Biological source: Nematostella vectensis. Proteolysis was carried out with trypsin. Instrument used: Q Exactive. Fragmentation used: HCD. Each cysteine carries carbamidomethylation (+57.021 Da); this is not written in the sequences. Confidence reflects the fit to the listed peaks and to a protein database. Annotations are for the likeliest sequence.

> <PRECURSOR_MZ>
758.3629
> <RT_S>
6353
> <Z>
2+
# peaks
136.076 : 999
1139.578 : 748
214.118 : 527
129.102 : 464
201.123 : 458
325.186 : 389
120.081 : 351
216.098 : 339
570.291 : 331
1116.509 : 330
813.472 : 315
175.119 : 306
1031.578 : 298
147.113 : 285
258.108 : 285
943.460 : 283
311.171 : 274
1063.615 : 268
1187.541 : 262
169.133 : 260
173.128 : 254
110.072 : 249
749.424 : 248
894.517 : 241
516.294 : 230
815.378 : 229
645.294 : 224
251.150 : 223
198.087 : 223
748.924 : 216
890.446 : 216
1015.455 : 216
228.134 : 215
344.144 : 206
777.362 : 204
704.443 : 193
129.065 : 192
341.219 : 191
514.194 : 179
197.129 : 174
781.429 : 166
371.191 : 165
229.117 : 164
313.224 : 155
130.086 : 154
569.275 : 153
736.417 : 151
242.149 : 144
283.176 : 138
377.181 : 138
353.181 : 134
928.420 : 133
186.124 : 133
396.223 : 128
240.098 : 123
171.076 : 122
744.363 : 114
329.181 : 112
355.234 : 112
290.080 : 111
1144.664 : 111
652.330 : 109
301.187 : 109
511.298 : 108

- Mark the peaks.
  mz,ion
147.113,y1 +K
569.275,y4 +QYM
928.420,y7 +LMD
1015.455,y8 +S
1116.509,y9 +T
1187.541,y10 +A
129.065,b2 +GA
216.098,b3 +S
329.181,b4 +L
129.102,y1-H2O
130.086,y1-NH3
198.087,b3-H2O
311.171,b4-H2O
570.291,b7-H2O
301.187,a4
136.076,imm(Y)

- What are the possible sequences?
  GASLATSLMDQYMK
Probability: 99%
Close rivals: none in contention

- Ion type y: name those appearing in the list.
  y1, y4, y7, y8, y9 and y10.